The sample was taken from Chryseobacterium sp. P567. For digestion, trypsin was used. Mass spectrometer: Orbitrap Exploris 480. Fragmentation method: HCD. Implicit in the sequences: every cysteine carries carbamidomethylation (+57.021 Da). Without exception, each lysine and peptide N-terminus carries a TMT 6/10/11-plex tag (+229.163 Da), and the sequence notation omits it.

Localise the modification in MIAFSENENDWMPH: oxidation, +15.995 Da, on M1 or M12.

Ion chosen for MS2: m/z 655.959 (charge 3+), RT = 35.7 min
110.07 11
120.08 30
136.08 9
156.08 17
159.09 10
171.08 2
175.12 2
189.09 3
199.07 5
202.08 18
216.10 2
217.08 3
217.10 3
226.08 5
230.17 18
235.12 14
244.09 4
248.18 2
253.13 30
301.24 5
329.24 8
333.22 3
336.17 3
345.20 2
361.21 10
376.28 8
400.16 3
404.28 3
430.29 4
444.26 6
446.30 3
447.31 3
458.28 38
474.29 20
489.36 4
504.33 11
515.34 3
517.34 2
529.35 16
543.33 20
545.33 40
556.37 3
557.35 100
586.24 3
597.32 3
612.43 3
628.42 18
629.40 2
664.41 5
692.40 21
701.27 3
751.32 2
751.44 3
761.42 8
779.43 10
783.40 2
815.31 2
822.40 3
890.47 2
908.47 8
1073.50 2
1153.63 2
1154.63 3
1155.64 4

b2 at 474.29, b3 at 545.33 and b4 at 692.40 can be matched with the modification on M12, but not with it on M1. Site = M12; peptide = MIAFSENENDWM[Oxidation]PH.

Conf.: 0.95
Annotation: {"y1": 156.08, "y2": 253.13, "y3": 400.16, "y4": 586.24, "y5": 701.27, "y6": 815.31, "b1": 361.21, "b2": 474.29, "b3": 545.33, "b4": 692.40, "b5": 779.43, "b6": 908.47, "y2-H2O": 235.12, "y3-CH4SO": 336.17, "y6-CH4SO": 751.32, "b5-H2O": 761.42, "b6-H2O": 890.47, "a1": 333.22, "a2": 446.30, "a3": 517.34, "a4": 664.41, "a5": 751.44, "imm H": 110.07, "imm F": 120.08, "imm W": 159.09, "tag ion": 230.17}